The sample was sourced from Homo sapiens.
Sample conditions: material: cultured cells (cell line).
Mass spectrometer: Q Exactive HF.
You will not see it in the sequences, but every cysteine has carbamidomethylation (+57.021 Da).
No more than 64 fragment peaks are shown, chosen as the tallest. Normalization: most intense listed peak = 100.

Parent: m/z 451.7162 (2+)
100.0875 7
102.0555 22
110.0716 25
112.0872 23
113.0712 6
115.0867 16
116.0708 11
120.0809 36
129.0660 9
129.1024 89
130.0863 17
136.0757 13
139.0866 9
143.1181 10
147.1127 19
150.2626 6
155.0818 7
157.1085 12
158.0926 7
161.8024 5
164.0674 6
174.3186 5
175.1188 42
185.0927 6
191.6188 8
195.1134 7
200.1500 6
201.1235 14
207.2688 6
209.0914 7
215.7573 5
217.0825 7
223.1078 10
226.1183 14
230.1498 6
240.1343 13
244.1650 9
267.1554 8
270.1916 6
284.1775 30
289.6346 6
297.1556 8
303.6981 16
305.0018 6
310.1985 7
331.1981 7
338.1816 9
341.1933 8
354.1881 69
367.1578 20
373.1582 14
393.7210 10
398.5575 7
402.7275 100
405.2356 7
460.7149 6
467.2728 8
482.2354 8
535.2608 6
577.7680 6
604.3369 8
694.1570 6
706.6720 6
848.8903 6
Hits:
* RT(+79.97)GGLYR (prob. 0.99)
Modifications: phosphorylation on T2; Formula: C35H60N13O13P; Theoretical neutral mass: 901.4171 Da; Error: +0.8 ppm; Bonds covered: 2 of 6; Species: Homo sapiens; Measured neutral mass: 901.418 Da; Order taken from the database: R1-L5
Matched peaks: y1 at 175.1188; y2 at 338.1816; y1-H2O at 157.1085; y1-NH3 at 158.0926; b3-H3PO4 at 297.1556; b4-H3PO4 at 354.1881; b5-H3PO4 at 467.2728; a3 at 367.1578; prec-H3PO4++ at 402.7275; immonium R-NH3 at 112.0872; immonium Y at 136.0757